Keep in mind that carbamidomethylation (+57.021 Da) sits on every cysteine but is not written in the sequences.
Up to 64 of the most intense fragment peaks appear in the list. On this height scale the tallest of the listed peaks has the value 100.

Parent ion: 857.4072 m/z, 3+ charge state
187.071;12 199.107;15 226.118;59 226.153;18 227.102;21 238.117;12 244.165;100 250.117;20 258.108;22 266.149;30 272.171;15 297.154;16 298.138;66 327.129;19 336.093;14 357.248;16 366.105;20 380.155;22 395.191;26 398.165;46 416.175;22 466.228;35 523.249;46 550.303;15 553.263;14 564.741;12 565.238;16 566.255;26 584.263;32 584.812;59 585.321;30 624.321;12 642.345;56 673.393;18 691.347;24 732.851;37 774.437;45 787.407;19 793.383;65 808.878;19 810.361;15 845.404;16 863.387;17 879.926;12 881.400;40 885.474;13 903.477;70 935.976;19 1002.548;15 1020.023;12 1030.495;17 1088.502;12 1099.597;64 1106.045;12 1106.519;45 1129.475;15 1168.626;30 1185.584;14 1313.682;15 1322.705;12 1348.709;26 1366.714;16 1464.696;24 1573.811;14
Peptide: EGAASPAPEAPQPTS(+79.97)PVETSTQLPK (confidence 98%)
Calculated monoisotopic mass: 2569.1949 Da; Error: +1.9 ppm; Cleavages seen: 14 of 24; Species: Macaca mulatta; Precursor neutral mass: 2569.200 Da; Residues the ladder does not order: E1-G2, A4-S5, P6-A7, P8-E9, P11-Q12, P13-S15, S20-Q22, P24-K25
Assigned peaks:
y2+	244.165
y3+	357.248
y6+	673.393
y7+	774.437
y8+	903.477
y9+	1002.548
y10+	1099.597
y10++	550.303
y13+	1464.696
y13++	732.851
y15++	845.404
b2+	187.071
b3+	258.108
b5+	416.175
b7+	584.263
b9+	810.361
b10+	881.400
b12+	1106.519
y2-H2O+	226.153
y8-H2O+	885.474
y11-H3PO4+	1168.626
y11-H3PO4++	584.812
y13-H3PO4+	1366.714
b5-H2O+	398.165
b7-H2O+	566.255
b10-H2O+	863.387
b12-H2O+	1088.502
int. PT	199.107
int. PQ	226.118
int. PE	227.102
int. PAP	266.149
int. APQ	297.154
int. APE	298.138
int. PTS(+79.97)	366.105
int. PAPE	395.191
int. PAPEA	466.228
int. PEAPQ	523.249

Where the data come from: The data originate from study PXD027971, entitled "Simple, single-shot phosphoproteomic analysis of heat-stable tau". Species in the dataset: Macaca mulatta and Rattus norvegicus. Protease used: trypsin. Measurements were performed with Q Exactive as the instrument.